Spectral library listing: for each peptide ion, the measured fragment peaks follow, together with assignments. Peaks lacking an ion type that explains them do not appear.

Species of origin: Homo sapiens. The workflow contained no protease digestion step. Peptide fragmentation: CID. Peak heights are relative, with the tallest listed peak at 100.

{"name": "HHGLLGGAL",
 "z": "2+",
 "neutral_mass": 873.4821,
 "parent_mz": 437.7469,
 "ms2": {"132.102": [3.4, "y1"],"186.087": [2.4, "internal GGA"],"203.139": [4.7, "y2"],"275.125": [5.2, "b2"],"299.171": [4.8, "y4-H2O"],"317.182": [6.5, "y4"],"336.682": [16.7, "b7^2+"],"363.195": [8.3, "b8-H2O^2+"],"372.201": [100.0, "b8^2+"],"445.230": [5.7, "b4"],"558.314": [14.5, "b5"],"600.371": [2.0, "y7"],"615.336": [6.1, "b6"],"672.358": [15.5, "b7"],"743.395": [34.1, "b8"]}}
Confidence: 0.99

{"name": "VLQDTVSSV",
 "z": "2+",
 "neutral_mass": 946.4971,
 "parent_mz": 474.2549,
 "ms2": {"175.071": [9.2, "internal SS"],"205.118": [13.9, "y2"],"274.140": [9.1, "y3-H2O"],"292.150": [59.4, "y3"],"341.217": [8.0, "b3"],"391.218": [16.0, "y4"],"439.216": [19.7, "b4-NH3"],"456.244": [67.7, "b4"],"557.293": [18.3, "b5"],"607.294": [10.8, "y6"],"638.350": [9.3, "b6-H2O"],"656.361": [100.0, "b6"],"743.390": [10.0, "b7"],"830.423": [11.8, "b8"]}}
Confidence: 0.99

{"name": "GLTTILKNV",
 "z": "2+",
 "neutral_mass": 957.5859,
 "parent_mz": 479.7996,
 "ms2": {"232.129": [72.0, "y2"],"343.198": [34.4, "y3-NH3"],"355.198": [45.5, "b4-H2O"],"360.224": [71.9, "y3"],"385.742": [35.1, "y7-H2O^2+"],"581.365": [43.4, "b6-H2O"],"586.389": [39.6, "y5"],"599.377": [66.3, "b6"],"727.472": [100.0, "b7"],"788.489": [36.3, "y7"],"841.515": [75.3, "b8"]}}
Confidence: 0.99

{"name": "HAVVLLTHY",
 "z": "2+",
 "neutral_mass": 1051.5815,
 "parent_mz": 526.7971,
 "ms2": {"182.080": [10.5, "y1"],"209.103": [59.6, "b2"],"290.161": [35.5, "b3-H2O"],"301.129": [11.3, "y2-H2O"],"308.171": [21.4, "b3"],"319.139": [33.6, "y2"],"407.239": [19.7, "b4"],"420.187": [19.8, "y3"],"427.256": [51.5, "b8-H2O^2+"],"436.261": [80.3, "b8^2+"],"533.271": [12.9, "y4"],"633.407": [18.6, "b6"],"646.357": [22.6, "y5"],"716.446": [36.6, "b7-H2O"],"734.456": [41.4, "b7"],"745.424": [61.4, "y6"],"844.492": [100.0, "y7"],"915.531": [29.2, "y8"]}}
Confidence: 0.99

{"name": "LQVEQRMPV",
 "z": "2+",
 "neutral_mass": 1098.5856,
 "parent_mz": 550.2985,
 "ms2": {"215.139": [35.1, "y2"],"225.123": [9.5, "b2-NH3"],"242.150": [32.5, "b2"],"341.218": [6.9, "b3"],"470.260": [11.4, "b4"],"502.280": [9.0, "y4"],"630.339": [17.4, "y5"],"759.383": [35.3, "y6"],"858.450": [100.0, "y7"],"885.463": [84.6, "b7"]}}
Confidence: 0.99